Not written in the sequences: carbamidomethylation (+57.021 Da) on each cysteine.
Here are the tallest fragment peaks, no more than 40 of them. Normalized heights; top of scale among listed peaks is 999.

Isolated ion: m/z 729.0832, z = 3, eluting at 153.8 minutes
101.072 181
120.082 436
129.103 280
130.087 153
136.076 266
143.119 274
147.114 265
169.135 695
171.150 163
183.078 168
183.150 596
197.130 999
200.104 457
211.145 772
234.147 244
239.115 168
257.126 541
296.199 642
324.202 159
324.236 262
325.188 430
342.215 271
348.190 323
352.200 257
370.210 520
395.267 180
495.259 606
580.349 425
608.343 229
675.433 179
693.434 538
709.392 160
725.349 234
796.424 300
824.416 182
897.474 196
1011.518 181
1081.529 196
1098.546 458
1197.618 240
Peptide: QAGIPIIPVVVSNTSTIFNSK
Chance of being right: 99%
Precursor error: +5.6 ppm
Explained intensity: 84%
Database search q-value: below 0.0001
Protein: 1-acyl-sn-glycerol-3-phosphate acyltransferase (SLC1, Q5AEL8)
Protein positions: 184-204
Organism: Candida albicans
Measured neutral mass: 2184.228 Da
Explained peaks: 147.114 -> y1 +K, 234.147 -> y2 +S, 348.190 -> y3 +N, 495.259 -> y4 +F, 608.343 -> y5 +I, 709.392 -> y6 +T, 796.424 -> y7 +S, 897.474 -> y8 +T, 1011.518 -> y9 +N, 1098.546 -> y10 +S, 1197.618 -> y11 +V, 200.104 -> b2 +QA, 257.126 -> b3 +G, 370.210 -> b4 +I, 580.349 -> b6 +PI, 693.434 -> b7 +I, 129.103 -> y1-H2O, 130.087 -> y1-NH3, 1081.529 -> y10-NH3, 183.078 -> b2-NH3, 239.115 -> b3-H2O, 352.200 -> b4-H2O, 101.072 -> a1, 342.215 -> a4, 169.135 -> internal-PV-CO, 183.150 -> internal-IP-CO, 197.130 -> internal-PV, 211.145 -> internal-IP, 296.199 -> internal-PVV, 395.267 -> internal-PVVV, 120.082 -> immonium F

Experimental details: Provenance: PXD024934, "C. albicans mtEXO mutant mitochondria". Species: Candida albicans. Sample details: material: isolated mitochondria; extract: FASP trypsin digest. Digestion: trypsin. Peptides were fragmented with HCD and the spectra were recorded on LTQ Orbitrap Elite.